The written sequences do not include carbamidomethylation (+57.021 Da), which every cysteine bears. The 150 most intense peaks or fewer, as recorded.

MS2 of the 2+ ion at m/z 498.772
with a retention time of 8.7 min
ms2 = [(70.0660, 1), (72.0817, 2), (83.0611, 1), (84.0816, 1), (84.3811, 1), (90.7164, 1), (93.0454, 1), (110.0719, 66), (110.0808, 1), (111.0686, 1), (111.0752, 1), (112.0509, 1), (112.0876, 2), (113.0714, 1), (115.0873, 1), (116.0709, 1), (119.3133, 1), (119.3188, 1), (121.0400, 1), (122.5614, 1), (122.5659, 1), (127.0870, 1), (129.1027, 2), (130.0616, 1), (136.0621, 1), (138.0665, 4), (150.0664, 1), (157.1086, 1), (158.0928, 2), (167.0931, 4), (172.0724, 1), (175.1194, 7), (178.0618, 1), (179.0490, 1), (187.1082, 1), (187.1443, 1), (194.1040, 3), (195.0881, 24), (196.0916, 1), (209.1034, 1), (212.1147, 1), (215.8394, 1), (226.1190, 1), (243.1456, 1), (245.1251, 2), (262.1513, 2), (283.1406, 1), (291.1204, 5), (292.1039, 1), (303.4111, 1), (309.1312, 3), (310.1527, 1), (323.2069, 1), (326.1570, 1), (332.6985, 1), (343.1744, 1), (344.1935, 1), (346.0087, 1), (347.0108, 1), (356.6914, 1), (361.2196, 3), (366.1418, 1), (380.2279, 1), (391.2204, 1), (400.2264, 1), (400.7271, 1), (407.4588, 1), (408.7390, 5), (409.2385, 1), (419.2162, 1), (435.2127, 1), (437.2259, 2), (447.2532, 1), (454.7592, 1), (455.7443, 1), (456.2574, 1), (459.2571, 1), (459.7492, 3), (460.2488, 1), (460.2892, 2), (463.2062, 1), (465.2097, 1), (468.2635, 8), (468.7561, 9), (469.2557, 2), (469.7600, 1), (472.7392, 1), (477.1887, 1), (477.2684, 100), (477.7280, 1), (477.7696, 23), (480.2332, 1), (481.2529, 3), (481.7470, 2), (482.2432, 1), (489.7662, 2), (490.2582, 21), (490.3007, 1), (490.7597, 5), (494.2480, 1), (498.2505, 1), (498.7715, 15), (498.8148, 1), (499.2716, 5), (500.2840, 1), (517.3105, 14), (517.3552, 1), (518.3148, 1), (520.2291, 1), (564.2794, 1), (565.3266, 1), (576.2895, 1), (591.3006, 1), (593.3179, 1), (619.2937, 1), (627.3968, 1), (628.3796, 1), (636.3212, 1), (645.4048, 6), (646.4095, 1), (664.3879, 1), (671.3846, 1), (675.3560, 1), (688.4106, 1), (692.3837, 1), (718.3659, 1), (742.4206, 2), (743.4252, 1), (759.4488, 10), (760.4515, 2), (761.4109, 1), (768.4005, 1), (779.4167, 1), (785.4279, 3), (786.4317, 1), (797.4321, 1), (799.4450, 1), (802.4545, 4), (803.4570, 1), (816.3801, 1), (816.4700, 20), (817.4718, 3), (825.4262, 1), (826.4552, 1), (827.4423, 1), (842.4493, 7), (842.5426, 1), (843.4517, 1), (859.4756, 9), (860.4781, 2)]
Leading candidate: HGNK[Carbamyl]GVVSR (0.90)
Mods: carbamylation on K4 | Elemental formula: C40H69N17O13 | Theoretical neutral mass: 995.5261 Da | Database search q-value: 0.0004 | Taxon: Candidatus Nitrospira
Fragment annotation: immonium H = 110.0719, b2+ = 195.0881, precursor-NH3++ = 490.2582, precursor++ = 498.7715, y5+ = 517.3105, y8+ = 859.4756, y1+ = 175.1194, y8-NH3+ = 842.4493, b3-H2O+ = 291.1204, precursor-NH3++ iso1 = 490.7597, precursor++ iso1 = 499.2716, a2+ = 167.0931, y7+ = 802.4545, b3+ = 309.1312, y7-NH3+ = 785.4279, y3+ = 361.2196, y2-NH3+ = 245.1251, y2+ = 262.1513, precursor-H2O++ = 489.7662, immonium V = 72.0817, y8+ iso1 = 860.4781, y4+ = 460.2892, y1-NH3+ = 158.0928, immonium R-NH3 = 112.0876, immonium H iso1 = 111.0752, y6+ = 688.4106, y6-NH3+ = 671.3846, y8-NH3+ iso1 = 843.4517, y5+ iso1 = 518.3148, b6+ = 636.3212, y3-NH3+ = 344.1935, b2+ iso1 = 196.0916, b3-NH3+ = 292.1039, b4+ = 480.2332, y7-NH3+ iso1 = 786.4317, b6-NH3+ = 619.2937, int(GN) = 172.0724, y7+ iso1 = 803.4570, b4-NH3+ = 463.2062, b5-NH3+ = 520.2291, b6-NH3++ = 310.1527, b7-NH3+ = 718.3659, y1-H2O+ = 157.1086, int(VS) = 187.1082, int(GNK[Carbamyl]) = 343.1744

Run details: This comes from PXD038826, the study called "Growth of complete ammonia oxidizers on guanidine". The sample was taken from Candidatus Nitrospira inopinata. Digestion of the proteins employed trypsin. Acquisition details: instrument Q Exactive HF, fragmentation HCD.